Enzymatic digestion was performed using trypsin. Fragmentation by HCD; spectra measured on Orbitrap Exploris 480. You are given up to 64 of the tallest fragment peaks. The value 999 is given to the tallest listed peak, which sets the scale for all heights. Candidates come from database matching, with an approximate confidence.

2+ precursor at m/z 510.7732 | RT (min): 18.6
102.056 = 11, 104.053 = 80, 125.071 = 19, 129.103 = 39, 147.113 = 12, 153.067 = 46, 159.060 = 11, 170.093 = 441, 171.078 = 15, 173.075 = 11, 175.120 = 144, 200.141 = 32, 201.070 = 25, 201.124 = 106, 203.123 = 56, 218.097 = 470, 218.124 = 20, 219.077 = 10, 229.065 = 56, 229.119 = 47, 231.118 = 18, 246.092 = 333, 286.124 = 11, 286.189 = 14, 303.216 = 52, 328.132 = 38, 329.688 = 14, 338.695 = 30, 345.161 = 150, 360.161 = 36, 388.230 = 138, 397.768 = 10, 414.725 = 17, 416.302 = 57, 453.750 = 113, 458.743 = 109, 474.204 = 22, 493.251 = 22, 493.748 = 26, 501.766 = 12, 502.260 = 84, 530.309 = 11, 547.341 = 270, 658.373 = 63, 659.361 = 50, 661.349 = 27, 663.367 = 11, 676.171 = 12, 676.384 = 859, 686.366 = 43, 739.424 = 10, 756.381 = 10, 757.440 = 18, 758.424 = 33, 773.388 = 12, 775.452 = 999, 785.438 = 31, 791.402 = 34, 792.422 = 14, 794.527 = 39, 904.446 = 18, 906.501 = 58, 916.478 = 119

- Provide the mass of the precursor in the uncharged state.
  1019.532 Da, calculated as (m/z − 1.00728) × 2.

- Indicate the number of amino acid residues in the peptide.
  8 residues in total.

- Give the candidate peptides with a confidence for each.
  NMVEMIKR 99%

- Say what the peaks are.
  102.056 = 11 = immonium E, 104.053 = 80 = immonium M, 125.071 = 19 = unknown, 129.103 = 39 = unknown, 147.113 = 12 = unknown, 153.067 = 46 = unknown, 159.060 = 11 = unknown, 170.093 = 441 = unknown, 171.078 = 15 = unknown, 173.075 = 11 = unknown, 175.120 = 144 = y1, 200.141 = 32 = unknown, 201.070 = 25 = unknown, 201.124 = 106 = int. VE-CO, 203.123 = 56 = int. MV-CO, 218.097 = 470 = a2, 218.124 = 20 = unknown, 219.077 = 10 = unknown, 229.065 = 56 = b2-NH3, 229.119 = 47 = int. VE, 231.118 = 18 = int. MV, 246.092 = 333 = b2, 286.124 = 11 = unknown, 286.189 = 14 = y2-NH3, 303.216 = 52 = y2, 328.132 = 38 = b3-NH3, 329.688 = 14 = y5-H2O²⁺, 338.695 = 30 = y5²⁺, 345.161 = 150 = b3, 360.161 = 36 = int. MVE, 388.230 = 138 = y6²⁺, 397.768 = 10 = unknown, 414.725 = 17 = unknown, 416.302 = 57 = y3, 453.750 = 113 = y7²⁺, 458.743 = 109 = unknown, 474.204 = 22 = b4, 493.251 = 22 = unknown, 493.748 = 26 = unknown, 501.766 = 12 = parent-H2O²⁺, 502.260 = 84 = parent-NH3²⁺, 530.309 = 11 = y4-NH3, 547.341 = 270 = y4, 658.373 = 63 = y5-H2O, 659.361 = 50 = y5-NH3, 661.349 = 27 = unknown, 663.367 = 11 = unknown, 676.171 = 12 = unknown, 676.384 = 859 = y5, 686.366 = 43 = unknown, 739.424 = 10 = unknown, 756.381 = 10 = unknown, 757.440 = 18 = y6-H2O, 758.424 = 33 = y6-NH3, 773.388 = 12 = unknown, 775.452 = 999 = y6, 785.438 = 31 = unknown, 791.402 = 34 = unknown, 792.422 = 14 = unknown, 794.527 = 39 = unknown, 904.446 = 18 = unknown, 906.501 = 58 = y7, 916.478 = 119 = unknown